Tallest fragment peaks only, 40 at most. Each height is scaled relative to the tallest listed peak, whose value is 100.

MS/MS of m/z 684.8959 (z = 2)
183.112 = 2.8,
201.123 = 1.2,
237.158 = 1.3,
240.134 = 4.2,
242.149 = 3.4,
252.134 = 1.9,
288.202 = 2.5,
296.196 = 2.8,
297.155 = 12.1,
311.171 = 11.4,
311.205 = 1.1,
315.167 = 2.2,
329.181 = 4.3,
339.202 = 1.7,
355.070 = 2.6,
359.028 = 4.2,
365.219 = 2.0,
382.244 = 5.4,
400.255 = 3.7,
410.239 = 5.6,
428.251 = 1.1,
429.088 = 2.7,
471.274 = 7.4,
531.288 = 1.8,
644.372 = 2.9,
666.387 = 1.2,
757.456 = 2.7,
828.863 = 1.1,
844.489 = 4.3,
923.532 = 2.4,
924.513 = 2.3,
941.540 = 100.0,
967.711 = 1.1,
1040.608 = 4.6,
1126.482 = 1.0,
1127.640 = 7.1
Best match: AGLSVPSIINEIR
Chance of being right: 99%
Modifications: none | Formula: C60H105N17O19 | Monoisotopic mass: 1367.7773 Da | Explained intensity: 78% | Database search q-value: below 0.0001
Peak annotations:
- int(LS-H2O), 183.112
- int(LS), 201.123
- b3, 242.149
- y2, 288.202
- b4-H2O, 311.171
- b4, 329.181
- a5, 400.255
- b5-H2O, 410.239
- b5, 428.251
- y8(2+), 471.274
- y4, 531.288
- y5, 644.372
- y6, 757.456
- y7, 844.489
- y8-H2O, 923.532
- y8-NH3, 924.513
- y8, 941.540
- y9, 1040.608
- y10, 1127.640

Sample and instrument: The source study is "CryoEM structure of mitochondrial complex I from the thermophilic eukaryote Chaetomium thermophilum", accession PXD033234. The origin of the sample is Thermochaetoides thermophila. Sample conditions: material: purified mitochondrial complex I. Proteolytic enzyme: trypsin. Fragment spectra were generated by HCD and measured on Orbitrap Fusion Lumos.